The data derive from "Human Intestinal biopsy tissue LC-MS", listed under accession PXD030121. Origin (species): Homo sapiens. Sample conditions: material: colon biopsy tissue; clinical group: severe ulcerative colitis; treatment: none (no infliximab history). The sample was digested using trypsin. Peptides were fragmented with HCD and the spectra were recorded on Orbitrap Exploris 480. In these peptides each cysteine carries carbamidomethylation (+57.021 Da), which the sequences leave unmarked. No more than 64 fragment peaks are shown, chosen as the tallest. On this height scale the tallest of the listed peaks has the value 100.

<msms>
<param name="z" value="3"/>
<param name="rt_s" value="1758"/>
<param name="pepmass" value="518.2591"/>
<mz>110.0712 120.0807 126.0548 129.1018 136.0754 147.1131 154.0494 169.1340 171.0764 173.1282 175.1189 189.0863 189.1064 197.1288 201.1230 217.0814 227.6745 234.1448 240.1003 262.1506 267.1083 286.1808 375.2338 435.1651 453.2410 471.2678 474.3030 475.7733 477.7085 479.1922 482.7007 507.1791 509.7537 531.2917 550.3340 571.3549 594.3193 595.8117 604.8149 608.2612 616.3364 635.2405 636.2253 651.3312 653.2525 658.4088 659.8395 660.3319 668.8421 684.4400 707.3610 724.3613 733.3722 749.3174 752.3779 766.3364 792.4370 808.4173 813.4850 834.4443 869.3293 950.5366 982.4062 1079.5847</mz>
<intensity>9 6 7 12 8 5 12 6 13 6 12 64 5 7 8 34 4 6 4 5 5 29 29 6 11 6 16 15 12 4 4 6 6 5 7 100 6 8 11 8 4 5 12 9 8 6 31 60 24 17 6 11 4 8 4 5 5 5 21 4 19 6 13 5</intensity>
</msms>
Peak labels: y1 +R (175.1189); y2 +S (262.1506); y3 +L (375.2338); y4 +V (474.3030); y5 +P (571.3549); y5^2 (286.1808); y6 +L (684.4400); y7 +E (813.4850); y8 +H (950.5366); y8^2 (475.7733); y9 +E (1079.5847); y10^2 +E (604.8149); y11^2 +Q (668.8421); y12^2 +E (733.3722); b2 +SE (217.0814); b7 (869.3293); b7^2 (435.1651); b8 +L (982.4062); y9-H2O^2 (531.2917); y10-H2O^2 (595.8117); y11-H2O^2 (659.8395); y11-NH3^2 (660.3319); y12-H2O^2 (724.3613); b8-H2O^2 (482.7007); a2 (189.0863); internal PV-CO (169.1340); internal LS-CO (173.1282); internal PV (197.1288); internal LS (201.1230); internal EH (267.1083); immonium H (110.0712)
Hits: {"SEQEEHELPVLSR": "firm"}
Calculated mass: 1551.7529 Da
Error: +1.7 ppm
Intensity explained: 72%
Protein's organism: Homo sapiens
Measured neutral mass: 1551.755 Da
Order taken from the database: none